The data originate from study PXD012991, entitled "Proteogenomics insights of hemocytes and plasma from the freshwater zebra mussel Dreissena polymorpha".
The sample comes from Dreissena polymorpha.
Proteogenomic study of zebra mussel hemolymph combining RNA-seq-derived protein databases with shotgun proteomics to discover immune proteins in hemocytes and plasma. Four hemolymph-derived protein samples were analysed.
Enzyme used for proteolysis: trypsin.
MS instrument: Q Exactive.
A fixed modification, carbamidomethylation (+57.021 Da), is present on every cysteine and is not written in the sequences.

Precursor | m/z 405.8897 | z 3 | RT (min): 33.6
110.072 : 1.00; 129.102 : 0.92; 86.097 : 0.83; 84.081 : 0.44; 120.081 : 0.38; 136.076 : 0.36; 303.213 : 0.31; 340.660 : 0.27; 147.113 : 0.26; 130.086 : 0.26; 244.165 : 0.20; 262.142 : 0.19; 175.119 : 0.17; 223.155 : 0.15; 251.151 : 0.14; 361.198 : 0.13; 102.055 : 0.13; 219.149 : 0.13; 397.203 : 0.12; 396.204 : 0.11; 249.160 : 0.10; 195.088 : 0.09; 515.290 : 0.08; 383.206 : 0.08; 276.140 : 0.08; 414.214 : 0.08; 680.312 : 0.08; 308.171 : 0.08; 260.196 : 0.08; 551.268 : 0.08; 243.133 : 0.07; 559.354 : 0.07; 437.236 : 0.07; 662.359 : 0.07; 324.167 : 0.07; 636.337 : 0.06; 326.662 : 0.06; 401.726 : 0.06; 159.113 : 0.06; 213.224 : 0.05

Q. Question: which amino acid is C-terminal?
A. Lysine (K)

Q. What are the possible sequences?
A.
1) HLYHELYLK, probability 99%

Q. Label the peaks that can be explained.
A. 84.081 = immonium K-17 | 86.097 = immonium L/I | 102.055 = immonium E | 110.072 = immonium H | 129.102 = y(1)-18 | 130.086 = y(1)-17 | 136.076 = immonium Y | 147.113 = y(1) | 223.155 = a(2) | 243.133 = EL internal | 251.151 = b(2) | 260.196 = y(2) | 276.140 = b(4)^2 | 340.660 = b(5)^2 | 396.204 = b(3)-18 | 397.203 = b(6)^2 | 401.726 = y(6)^2 | 414.214 = b(3) | 551.268 = b(4) | 680.312 = b(5)

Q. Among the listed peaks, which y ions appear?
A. y1, y2 and y6.

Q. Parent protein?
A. Ribosomal protein L19 (DPMN_022613, A0A9D4NQE4), residues 118 to 126.

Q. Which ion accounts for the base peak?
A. The peak at m/z 110.072 is immonium H: the immonium ion of histidine.